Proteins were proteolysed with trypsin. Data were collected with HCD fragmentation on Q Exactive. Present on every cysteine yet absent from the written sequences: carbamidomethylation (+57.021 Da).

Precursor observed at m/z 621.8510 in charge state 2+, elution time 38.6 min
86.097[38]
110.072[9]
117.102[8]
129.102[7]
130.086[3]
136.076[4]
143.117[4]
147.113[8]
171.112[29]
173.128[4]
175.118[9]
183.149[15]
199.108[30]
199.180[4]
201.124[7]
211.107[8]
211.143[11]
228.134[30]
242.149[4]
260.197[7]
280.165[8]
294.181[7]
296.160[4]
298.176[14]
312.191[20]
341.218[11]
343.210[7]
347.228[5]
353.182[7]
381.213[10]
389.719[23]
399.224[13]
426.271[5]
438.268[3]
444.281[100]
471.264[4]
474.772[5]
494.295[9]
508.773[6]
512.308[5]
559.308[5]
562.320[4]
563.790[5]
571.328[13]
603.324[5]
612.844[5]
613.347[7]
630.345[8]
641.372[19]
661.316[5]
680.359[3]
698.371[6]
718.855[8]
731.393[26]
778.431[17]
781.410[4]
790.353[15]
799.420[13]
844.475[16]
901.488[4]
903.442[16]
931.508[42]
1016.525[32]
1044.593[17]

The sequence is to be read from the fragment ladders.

The precursor's neutral mass is 1241.687 Da, given m/z 621.8510 and charge 2+.

We read the y series from the C-terminus, starting from water plus a proton (19.018):
y1 147.113: +128.095 = K
y2 260.197: +113.084 = L/I
y3 347.228: +87.031 = S
y4 444.281: +97.053 = P
y5 559.308: +115.027 = D
y6 630.345: +71.037 = A
y7 731.393: +101.048 = T
y8 844.475: +113.082 = L/I
y9 931.508: +87.033 = S
y10 1044.593: +113.085 = L/I
Last y -> MH+ (whole peptide): 198.10 = a mass that would fit P + T

b ions: N-terminus first, starting mass one proton (1.007):
b2 199.108: +198.101 = a mass that would fit P + T
b3 312.191: +113.083 = L/I
b4 399.224: +87.033 = S
b5 512.308: +113.084 = L/I
b 799.420: +287.112 = a mass that would fit T + W

That gives [198.101]LSLTADPSLK; these steps do not settle the rest. Leu and Ile weigh the same, so both are written L.

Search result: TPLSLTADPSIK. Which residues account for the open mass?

TP accounts for the 198.101 gap (calc. 198.100).
The whole peptide comes to 1241.687 Da, against 1241.687 measured.

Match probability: 0.99
Assigned peaks:
ion	m/z
imm L/I	86.097
y(1)-H2O+	129.102
y(1)-NH3+	130.086
y(1)+	147.113
a(2)+	171.112
internal LS-CO	173.128
internal PL-CO	183.149
b(2)+	199.108
internal LS	201.124
internal PL	211.143
y(2)+	260.197
internal PLS-H2O	280.165
b(3)-H2O+	294.181
internal PLS	298.176
b(3)+	312.191
y(3)+	347.228
b(4)-H2O+	381.213
b(4)+	399.224
y(4)-H2O+	426.271
y(4)+	444.281
b(5)-H2O+	494.295
b(5)+	512.308
y(5)+	559.308
y(11)-H2O++	562.320
y(11)++	571.328
precursor-H2O++	612.844
precursor-H2O++ isotope	613.347
y(6)+	630.345
y(7)+	731.393
b(8)-H2O+	781.410
b(8)+	799.420
y(8)+	844.475
y(9)+	931.508
y(10)+	1044.593